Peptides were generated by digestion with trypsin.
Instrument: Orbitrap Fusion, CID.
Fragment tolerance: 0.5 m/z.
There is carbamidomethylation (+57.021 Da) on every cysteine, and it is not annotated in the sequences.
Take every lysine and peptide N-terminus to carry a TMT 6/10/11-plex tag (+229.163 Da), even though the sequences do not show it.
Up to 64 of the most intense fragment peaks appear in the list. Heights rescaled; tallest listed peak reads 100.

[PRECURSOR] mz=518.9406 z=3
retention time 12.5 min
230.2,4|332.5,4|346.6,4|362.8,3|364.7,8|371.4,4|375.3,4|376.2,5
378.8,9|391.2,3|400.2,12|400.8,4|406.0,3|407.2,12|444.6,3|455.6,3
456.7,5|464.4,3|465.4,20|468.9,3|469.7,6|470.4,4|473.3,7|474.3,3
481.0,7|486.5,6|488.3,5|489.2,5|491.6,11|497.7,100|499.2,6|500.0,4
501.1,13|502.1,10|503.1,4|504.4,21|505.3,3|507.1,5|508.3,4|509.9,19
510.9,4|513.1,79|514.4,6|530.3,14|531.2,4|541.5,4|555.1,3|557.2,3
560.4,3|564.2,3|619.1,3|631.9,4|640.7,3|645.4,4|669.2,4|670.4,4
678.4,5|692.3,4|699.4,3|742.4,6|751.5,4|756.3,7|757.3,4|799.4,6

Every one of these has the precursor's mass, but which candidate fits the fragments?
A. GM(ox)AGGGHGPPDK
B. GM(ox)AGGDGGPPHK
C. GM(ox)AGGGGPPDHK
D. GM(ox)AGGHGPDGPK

GM(ox)AGGHGPDGPK, candidate D.

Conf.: 99%
Ions assigned: y1 at 376.2, b6^2 at 378.8, y6^2 at 400.2, b7^2 at 407.2, y2 at 473.3, y2 iso1 at 474.3, y8^2 at 497.7, b9-18^2 at 504.4, y3 at 530.3, y3 iso1 at 531.2, y4 at 645.4, y5 at 742.4, b6 at 756.3, b6 iso1 at 757.3, y6 at 799.4